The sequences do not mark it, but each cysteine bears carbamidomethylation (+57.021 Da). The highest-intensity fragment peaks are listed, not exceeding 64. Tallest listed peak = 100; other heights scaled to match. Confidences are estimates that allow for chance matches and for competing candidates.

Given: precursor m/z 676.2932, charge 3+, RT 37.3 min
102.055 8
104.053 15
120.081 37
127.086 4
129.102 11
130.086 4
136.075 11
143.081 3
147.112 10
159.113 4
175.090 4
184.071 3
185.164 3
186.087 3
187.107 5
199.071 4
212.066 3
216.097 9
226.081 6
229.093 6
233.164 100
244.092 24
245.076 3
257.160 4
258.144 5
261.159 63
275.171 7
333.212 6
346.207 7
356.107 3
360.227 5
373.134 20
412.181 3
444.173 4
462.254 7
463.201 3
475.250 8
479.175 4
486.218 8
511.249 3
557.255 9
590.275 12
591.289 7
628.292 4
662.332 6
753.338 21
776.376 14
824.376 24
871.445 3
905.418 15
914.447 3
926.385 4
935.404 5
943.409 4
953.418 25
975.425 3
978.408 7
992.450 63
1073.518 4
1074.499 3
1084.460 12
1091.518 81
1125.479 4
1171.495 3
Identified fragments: 953.418 -> y8, 824.376 -> y7, 244.092 -> b2, 753.338 -> y6, 373.134 -> b3, 104.053 -> Imm-M, 590.275 -> y5, 1084.460 -> y9, 136.075 -> Imm-Y, 129.102 -> y1-H2O, 147.112 -> y1, 557.255 -> b5, 216.097 -> a2, 486.218 -> b4, 102.055 -> Imm-E, 475.250 -> y4, 346.207 -> y3, 275.171 -> y2, 226.081 -> b2-H2O, 258.144 -> y2-NH3, 935.404 -> y8-H2O, 479.175 -> EAYD internal, 926.385 -> b9-NH3, 444.173 -> DEAQ internal, 130.086 -> y1-NH3, 943.409 -> b9, 257.160 -> y2-H2O, 628.292 -> b6, 1171.495 -> y10, 356.107 -> b3-NH3
Likeliest peptide: NEEIAANNSMEAYDEAQK
Reliability: very strong, 99%
Elemental formula: C82H127N23O35S
Monoisotopic mass: 2025.8586 Da
Precursor error: -0.4 ppm
Bond coverage: 15 of 17
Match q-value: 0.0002
Protein match: 14-3-3-like protein (LOC116304787, A0A6P8IWK4)
Neutral mass: 2025.858 Da
Looks chimeric with: FIVSENAEESVK (2+, m/z 676.34): 261.159 -> b2, 333.212 -> y3, 360.227 -> b3, 462.254 -> y4, 662.332 -> y6, 776.376 -> y7, 905.418 -> y8, 992.450 -> y9, 1091.518 -> y10

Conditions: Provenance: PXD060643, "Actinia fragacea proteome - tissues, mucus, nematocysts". Sample from Actinia fragacea. Experimental condition: material: nematocysts; extract: SDT buffer protein extract, trypsin digest. Protein cleavage by trypsin. Measured on Q Exactive HF.